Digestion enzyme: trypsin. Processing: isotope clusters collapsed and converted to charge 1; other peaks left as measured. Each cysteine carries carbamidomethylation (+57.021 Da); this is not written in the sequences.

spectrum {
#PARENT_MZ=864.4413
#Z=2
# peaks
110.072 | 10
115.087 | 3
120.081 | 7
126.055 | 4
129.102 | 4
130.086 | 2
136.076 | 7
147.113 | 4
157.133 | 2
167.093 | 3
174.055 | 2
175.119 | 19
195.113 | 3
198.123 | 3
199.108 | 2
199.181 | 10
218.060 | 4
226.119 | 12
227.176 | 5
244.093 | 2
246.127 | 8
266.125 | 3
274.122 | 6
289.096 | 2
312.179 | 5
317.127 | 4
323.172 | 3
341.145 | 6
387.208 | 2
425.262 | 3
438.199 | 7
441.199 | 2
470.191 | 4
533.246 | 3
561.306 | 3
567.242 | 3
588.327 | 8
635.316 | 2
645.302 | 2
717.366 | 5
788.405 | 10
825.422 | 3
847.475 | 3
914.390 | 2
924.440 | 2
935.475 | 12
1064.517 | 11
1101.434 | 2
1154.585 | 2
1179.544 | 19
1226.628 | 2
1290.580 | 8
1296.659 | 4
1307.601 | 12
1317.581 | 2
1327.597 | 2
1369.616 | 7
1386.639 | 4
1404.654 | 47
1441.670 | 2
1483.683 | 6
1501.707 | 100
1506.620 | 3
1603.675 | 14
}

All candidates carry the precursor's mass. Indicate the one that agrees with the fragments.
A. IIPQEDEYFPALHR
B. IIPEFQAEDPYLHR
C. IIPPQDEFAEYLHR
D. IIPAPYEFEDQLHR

Choose C, IIPPQDEFAEYLHR. b and y ions that find a matching peak: 6 for A, 7 for B, 13 for C and 6 for D.

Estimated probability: 0.99
Labelled peaks: 110.07 [Imm-H], 120.08 [Imm-F], 136.08 [Imm-Y], 175.12 [y1], 195.11 [internal-PP], 198.12 [internal-PQ-CO], 199.18 [a2], 226.12 [internal-PQ], 227.18 [b2], 244.09 [internal-QD], 312.18 [y2], 323.17 [internal-PPQ], 341.15 [internal-PQD], 425.26 [y3], 438.20 [internal-PPQD], 470.19 [internal-PQDE], 567.24 [internal-PPQDE], 588.33 [y4], 645.30 [y10-H2O^2], 717.37 [y5], 788.41 [y6], 935.48 [y7], 1064.52 [y8], 1179.54 [y9], 1290.58 [y10-NH3], 1307.60 [y10], 1386.64 [y11-H2O], 1404.65 [y11], 1501.71 [y12]